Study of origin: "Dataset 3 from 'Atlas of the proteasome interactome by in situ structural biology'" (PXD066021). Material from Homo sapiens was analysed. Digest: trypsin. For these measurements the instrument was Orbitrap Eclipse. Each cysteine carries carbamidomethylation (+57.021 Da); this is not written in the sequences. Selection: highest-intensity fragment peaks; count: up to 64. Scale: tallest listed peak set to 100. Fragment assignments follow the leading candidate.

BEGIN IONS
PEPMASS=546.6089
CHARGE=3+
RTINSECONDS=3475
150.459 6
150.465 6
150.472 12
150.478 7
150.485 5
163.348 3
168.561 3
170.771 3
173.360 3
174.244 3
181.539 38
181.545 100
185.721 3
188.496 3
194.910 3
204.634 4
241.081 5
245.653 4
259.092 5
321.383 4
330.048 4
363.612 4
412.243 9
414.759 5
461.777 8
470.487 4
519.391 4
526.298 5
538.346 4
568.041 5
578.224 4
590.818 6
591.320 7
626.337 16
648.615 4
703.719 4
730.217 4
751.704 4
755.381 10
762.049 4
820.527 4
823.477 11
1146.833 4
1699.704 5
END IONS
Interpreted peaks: 412.243 y7(2+), 461.777 y8(2+), 526.298 y9(2+), 538.346 y4, 590.818 y10(2+), 591.320 y10(2+) iso1, 626.337 y11(2+), 755.381 y13(2+), 823.477 y7
Proposed sequence: GAEEAEEVGVEHLLR
Match confidence: 0.99
Molecular formula: C69H112N20O26
Calculated mass: 1636.8057 Da
Share of listed intensity explained: 21%
Taxon: Homo sapiens
Observed mass: 1636.805 Da
Order not shown by the fragments: G1-A2, G9-E11, H12-R15